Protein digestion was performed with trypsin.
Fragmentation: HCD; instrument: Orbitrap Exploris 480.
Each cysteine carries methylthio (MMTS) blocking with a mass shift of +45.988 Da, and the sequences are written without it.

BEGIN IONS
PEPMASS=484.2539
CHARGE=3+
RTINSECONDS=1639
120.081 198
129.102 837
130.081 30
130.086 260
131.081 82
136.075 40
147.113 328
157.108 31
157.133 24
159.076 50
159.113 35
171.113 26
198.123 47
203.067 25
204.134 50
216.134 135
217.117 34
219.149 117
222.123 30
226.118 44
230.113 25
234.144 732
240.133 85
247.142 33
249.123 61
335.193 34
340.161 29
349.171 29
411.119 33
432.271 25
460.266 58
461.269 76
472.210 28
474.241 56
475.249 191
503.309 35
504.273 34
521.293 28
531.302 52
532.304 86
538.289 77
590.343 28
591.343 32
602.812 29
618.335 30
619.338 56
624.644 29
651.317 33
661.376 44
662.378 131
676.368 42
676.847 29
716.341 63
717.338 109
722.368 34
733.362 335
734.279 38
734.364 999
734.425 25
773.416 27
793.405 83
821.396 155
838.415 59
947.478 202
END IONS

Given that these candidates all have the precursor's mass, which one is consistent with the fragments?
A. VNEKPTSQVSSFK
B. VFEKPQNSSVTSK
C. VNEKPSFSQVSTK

B, which is VFEKPQNSSVTSK. Looking at matched b and y ions, we get 1 for A, 10 for B and 2 for C.

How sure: 99%
Fragment assignments: {"y1-18": 129.10, "y2": 234.14, "y1": 147.11, "y1-17": 130.09, "y9": 947.48, "imm F": 120.08, "y2-18": 216.13, "a2": 219.15, "y10(2+)": 538.29, "y9(2+)": 474.24, "y2-17": 217.12, "y3": 335.19, "y7": 722.37, "b2": 247.14, "y11(2+)": 602.81, "int(PQN)": 340.16, "y5": 521.29}
Likely also present: RGFVASDSK, charge 2, m/z 483.75; its peaks: y3 349.17, b4 460.27, b5 531.30, b6 618.34, b7 733.36